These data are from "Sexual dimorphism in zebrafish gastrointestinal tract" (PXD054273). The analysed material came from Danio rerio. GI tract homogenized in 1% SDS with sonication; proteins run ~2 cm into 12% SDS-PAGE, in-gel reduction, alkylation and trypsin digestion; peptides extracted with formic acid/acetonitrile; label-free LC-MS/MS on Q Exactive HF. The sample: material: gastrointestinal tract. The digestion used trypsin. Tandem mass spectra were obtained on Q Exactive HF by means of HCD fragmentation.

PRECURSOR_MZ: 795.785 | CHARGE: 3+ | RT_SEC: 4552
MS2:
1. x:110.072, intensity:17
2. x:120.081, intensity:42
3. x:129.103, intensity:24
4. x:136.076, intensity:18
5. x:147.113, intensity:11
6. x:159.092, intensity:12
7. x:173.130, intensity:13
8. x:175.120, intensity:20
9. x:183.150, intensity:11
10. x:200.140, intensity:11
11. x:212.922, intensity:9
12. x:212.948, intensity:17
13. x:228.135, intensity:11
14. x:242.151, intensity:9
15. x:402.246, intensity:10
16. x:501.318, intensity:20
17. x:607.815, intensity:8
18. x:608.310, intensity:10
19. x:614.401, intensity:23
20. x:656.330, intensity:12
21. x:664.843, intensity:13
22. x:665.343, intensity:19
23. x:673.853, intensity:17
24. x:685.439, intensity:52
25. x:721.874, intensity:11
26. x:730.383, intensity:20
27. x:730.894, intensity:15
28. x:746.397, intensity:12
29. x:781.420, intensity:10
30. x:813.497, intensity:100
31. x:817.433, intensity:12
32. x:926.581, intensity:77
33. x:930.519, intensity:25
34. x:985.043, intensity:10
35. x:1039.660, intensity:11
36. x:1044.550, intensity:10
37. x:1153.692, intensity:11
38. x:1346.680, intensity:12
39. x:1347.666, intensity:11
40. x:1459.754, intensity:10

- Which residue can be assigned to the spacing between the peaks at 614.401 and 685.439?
  Between the peaks lies a gap of 71.038, matching alanine (A), for which the residue mass is 71.037.

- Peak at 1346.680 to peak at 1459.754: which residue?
  A gap of 113.074 fits leucine or isoleucine (L/I), residue mass 113.084.

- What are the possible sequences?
  GGPGVQHIALNTSNIIQAIVNLR
Assignment confidence: 99%
Not ruled out: none in contention

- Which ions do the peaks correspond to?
  813.497  y7
926.581  y8
685.439  y6
930.519  b10
614.401  y5
730.383  b15 2+
175.120  y1
501.318  y4
665.343  b14-NH3 2+
110.072  imm H
673.853  b14 2+
664.843  b14-H2O 2+
817.433  b9
746.397  b8
1346.680  b14
200.140  int VQ-CO
1153.692  y10
228.135  int VQ
721.874  b15-NH3 2+
1039.660  y9
1044.550  b11
608.310  b13-NH3 2+
1459.754  b15
402.246  y3
242.151  int IQ
607.815  b13-H2O 2+

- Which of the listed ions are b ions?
  b8, b9, b10, b11, b14 and b15.